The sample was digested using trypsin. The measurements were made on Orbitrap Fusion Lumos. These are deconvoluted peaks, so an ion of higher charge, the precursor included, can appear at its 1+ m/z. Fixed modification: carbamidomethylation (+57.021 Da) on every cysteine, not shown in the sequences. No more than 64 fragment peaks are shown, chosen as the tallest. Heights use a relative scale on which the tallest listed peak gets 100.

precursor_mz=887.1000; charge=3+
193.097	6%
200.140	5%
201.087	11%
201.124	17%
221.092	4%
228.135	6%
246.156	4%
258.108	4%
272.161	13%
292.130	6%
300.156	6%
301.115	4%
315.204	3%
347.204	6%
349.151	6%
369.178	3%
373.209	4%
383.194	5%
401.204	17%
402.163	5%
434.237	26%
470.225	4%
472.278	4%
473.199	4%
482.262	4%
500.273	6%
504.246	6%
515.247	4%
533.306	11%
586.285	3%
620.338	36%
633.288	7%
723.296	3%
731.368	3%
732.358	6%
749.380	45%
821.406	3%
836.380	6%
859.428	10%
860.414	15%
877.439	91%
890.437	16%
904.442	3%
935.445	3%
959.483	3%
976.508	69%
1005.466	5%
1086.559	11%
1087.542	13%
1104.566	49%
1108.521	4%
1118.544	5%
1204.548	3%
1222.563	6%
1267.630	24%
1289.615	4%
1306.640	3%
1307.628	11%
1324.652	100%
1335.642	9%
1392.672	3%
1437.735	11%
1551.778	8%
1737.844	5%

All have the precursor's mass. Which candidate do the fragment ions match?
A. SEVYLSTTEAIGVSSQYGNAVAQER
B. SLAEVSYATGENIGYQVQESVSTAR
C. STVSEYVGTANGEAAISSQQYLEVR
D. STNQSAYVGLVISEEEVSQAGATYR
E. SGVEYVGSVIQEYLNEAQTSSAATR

B (SLAEVSYATGENIGYQVQESVSTAR).

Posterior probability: 99%
What each peak is:
* 193.097 = int GY-CO
* 200.140 = int NI-CO
* 201.087 = int AE
* 201.124 = b2
* 221.092 = int GY
* 228.135 = int NI
* 246.156 = y2
* 258.108 = int QE
* 272.161 = b3
* 292.130 = int YQ
* 300.156 = int AEV
* 301.115 = int GEN
* 347.204 = y3
* 349.151 = int GYQ
* 373.209 = a4
* 383.194 = b4-H2O
* 401.204 = b4
* 402.163 = int TGEN
* 434.237 = y4
* 472.278 = a5
* 482.262 = b5-H2O
* 500.273 = b5
* 533.306 = y5
* 620.338 = y6
* 731.368 = y7-H2O
* 732.358 = b7-H2O
* 749.380 = y7
* 821.406 = b8
* 859.428 = y8-H2O
* 860.414 = y8-NH3
* 877.439 = y8
* 904.442 = b9-H2O
* 959.483 = y9-NH3
* 976.508 = y9
* 1086.559 = y10-H2O
* 1087.542 = y10-NH3
* 1104.566 = y10
* 1108.521 = b11
* 1204.548 = b12-H2O
* 1222.563 = b12
* 1267.630 = y11
* 1306.640 = y12-H2O
* 1307.628 = y12-NH3
* 1324.652 = y12
* 1335.642 = b13
* 1392.672 = b14
* 1437.735 = y13
* 1551.778 = y14
* 1737.844 = y16